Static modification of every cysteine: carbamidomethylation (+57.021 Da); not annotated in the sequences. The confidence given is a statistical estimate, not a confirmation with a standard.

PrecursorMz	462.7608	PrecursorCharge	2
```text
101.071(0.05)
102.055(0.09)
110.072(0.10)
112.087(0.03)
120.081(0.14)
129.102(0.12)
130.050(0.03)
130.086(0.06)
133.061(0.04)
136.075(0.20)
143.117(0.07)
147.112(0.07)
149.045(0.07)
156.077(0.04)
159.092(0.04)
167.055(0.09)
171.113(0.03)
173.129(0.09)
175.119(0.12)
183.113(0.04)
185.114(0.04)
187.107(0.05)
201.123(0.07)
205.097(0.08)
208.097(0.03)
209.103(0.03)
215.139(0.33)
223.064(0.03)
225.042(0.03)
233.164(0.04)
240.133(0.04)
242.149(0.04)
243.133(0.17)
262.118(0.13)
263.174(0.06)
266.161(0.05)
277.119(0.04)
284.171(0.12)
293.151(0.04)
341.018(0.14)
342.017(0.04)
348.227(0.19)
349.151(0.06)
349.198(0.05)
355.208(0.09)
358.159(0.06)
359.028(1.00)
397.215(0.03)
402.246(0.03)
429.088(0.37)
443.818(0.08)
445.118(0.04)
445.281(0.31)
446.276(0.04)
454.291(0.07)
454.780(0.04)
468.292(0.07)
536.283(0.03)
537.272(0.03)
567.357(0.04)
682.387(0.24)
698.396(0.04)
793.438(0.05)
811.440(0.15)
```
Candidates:
1. LEDVIAHK - 0.99
Bonds covered: 6 of 7
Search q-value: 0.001
Specificity: one end was not made by the enzyme
Order not shown by the fragments: L1-E2
Annotated peaks: [(147.112, "y1"), (284.171, "y2"), (355.208, "y3"), (468.292, "y4"), (567.357, "y5"), (682.387, "y6"), (243.133, "b2"), (358.159, "b3"), (129.102, "y1-H2O"), (130.086, "y1-NH3"), (266.161, "y2-H2O"), (397.215, "y7-H2O++"), (215.139, "a2"), (102.055, "imm. E"), (110.072, "imm. H")]

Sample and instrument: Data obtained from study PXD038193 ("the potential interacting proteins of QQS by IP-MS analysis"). Sample organism: Arabidopsis thaliana. Recorded for this sample: material: anthers; time: flower stage 12-15; genotype: wild type; extract: anti-GFP immunoprecipitation. Enzyme used for proteolysis: trypsin. Spectra were acquired by HCD fragmentation; the instrument was LTQ.